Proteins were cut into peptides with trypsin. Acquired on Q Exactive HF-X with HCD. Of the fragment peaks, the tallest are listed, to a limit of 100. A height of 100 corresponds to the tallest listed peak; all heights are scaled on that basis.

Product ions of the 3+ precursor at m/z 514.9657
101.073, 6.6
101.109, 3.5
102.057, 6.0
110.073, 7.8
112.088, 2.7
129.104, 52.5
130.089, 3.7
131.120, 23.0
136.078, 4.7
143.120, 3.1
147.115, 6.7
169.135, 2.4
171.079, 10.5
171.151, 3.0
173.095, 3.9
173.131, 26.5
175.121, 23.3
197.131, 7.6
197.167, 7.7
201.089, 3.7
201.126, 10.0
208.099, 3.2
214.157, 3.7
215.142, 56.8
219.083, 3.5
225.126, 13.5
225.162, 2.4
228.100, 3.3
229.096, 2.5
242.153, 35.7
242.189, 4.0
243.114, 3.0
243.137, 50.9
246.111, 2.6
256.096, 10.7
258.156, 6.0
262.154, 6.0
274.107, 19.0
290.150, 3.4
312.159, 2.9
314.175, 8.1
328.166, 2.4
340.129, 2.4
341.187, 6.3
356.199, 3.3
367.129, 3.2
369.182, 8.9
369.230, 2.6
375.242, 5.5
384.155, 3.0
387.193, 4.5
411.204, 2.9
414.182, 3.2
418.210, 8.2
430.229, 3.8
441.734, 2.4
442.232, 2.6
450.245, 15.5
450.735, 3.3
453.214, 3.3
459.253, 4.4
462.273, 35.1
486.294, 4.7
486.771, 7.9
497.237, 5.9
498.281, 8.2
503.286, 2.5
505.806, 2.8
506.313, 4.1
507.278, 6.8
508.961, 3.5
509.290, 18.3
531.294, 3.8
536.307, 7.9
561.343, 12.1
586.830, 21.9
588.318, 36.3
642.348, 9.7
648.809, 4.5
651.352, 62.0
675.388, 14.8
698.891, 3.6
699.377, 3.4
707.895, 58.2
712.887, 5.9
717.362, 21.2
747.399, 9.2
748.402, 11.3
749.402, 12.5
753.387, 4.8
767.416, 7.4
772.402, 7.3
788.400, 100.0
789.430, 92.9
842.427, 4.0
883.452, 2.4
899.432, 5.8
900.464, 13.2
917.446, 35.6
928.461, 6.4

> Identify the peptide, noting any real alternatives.
KLETVLSQEPSRR 99%

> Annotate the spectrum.
y1 at 175.121, y4++ at 258.156, y7++ at 430.229, y8++ at 486.771, y9++ at 536.307, y10++ at 586.830, y11++ at 651.352, y12++ at 707.895, b2 at 242.189, y4-NH3 at 498.281, y7-NH3 at 842.427, y11-H2O++ at 642.348, y12-H2O++ at 698.891, y12-NH3++ at 699.377, b2-NH3 at 225.162, a1 at 101.109, p-H2O+++ at 508.961, p-NH3+++ at 509.290, Imm-Q at 101.073, Imm-E at 102.057, Imm-R-NH3 at 112.088
Likely interfering peptide: IEAEGLQDR/2 at m/z 515.77, with b2 at 243.137, y2 at 290.150, b3 at 314.175, y3 at 418.210, y4 at 531.294, y5 at 588.318, y6 at 717.362, y7 at 788.400, y8 at 917.446